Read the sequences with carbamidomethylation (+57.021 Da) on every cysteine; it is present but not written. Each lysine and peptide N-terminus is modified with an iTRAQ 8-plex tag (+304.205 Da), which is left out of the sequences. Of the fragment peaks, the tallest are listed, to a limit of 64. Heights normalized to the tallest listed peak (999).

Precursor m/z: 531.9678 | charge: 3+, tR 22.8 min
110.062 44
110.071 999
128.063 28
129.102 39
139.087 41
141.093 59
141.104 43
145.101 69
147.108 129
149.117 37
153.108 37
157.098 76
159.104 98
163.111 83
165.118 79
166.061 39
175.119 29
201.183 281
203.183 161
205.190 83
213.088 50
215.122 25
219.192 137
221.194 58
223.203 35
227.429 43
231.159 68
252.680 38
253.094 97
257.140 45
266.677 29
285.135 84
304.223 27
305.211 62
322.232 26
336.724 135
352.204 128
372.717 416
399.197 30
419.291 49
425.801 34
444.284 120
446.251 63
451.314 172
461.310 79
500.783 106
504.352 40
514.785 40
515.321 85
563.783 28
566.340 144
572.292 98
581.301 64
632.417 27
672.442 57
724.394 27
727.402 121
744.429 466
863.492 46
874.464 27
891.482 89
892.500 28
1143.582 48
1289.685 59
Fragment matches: 110.071 imm H, 744.429 b4, 372.717 b4(2+), 451.314 y1, 566.340 y2, 352.204 y3(2+), 727.402 b4-NH3, 572.292 b7(2+), 253.094 int. HD, 891.482 b5, 515.321 b2-NH3, 285.135 int. FH, 461.310 b1, 231.159 b1(2+), 446.251 b5(2+), 305.211 tag ion, 213.088 int. PD, 1143.582 b7, 257.140 int. FH-CO, 504.352 a2, 514.785 b6(2+), 266.677 b2(2+), 563.783 b7-NH3(2+), 874.464 b5-NH3
Match: RAPDFHDK (prob. 99%)
Error: -4.3 ppm
Cleavages seen: 6 of 7
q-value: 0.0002
Neutral mass: 1592.882 Da
Residues the ladder does not order: P3-D4

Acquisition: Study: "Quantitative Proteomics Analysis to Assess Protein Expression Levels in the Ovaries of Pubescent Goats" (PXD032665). Taxon: Capra hircus. Sample conditions: strain: Anhui white goat; material: ovary; itraq mix: prepubertal and pubertal ovaries. Protease used: trypsin. MS used: Q Exactive HF.